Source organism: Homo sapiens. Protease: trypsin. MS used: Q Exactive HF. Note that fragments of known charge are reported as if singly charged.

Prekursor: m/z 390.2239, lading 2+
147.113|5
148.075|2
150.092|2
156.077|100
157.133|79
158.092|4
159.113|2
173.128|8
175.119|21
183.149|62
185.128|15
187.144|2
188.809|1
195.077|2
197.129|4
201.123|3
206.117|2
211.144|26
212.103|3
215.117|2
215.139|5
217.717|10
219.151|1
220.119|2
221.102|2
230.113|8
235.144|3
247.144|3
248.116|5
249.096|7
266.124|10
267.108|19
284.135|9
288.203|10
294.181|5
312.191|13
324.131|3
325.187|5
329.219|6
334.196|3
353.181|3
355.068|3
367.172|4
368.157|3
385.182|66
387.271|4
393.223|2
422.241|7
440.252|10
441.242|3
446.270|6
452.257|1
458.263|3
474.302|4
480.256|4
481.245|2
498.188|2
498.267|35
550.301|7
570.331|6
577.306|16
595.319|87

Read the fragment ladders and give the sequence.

Precursor (2+) at m/z 390.2239: neutral mass 778.433 Da.

Series: y; read from: C-terminus; start: water plus a proton (19.018):
y1 156.077: +137.059 = H
y2 284.135: +128.058 = Q
y3 385.182: +101.047 = T
y4 498.267: +113.085 = L/I
y5 595.319: +97.052 = P
Step from the final y ion to the whole peptide (MH+): 184.12 = a mass that would fit A + L/I

These steps get as far as [184.12]PLTQH, leaving the gaps open. Read L as L or I.

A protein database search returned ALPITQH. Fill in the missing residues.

The gap of 184.12 is AL, calculated 184.121.
Peptide mass: 778.434 Da (calculated).

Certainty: confident
Annotation: 156.077 y1, 157.133 a2, 183.149 LP-CO internal, 185.128 b2, 187.144 IT-CO internal, 197.129 IT-H2O internal, 211.144 LP internal, 212.103 TQ-H2O internal, 215.139 IT internal, 230.113 TQ internal, 266.124 y2-H2O, 267.108 y2-NH3, 284.135 y2, 294.181 PIT-H2O internal, 312.191 PIT internal, 367.172 y3-H2O, 368.157 y3-NH3, 385.182 y3, 440.252 PITQ internal, 480.256 y4-H2O, 481.245 y4-NH3, 498.267 y4, 577.306 y5-H2O, 595.319 y5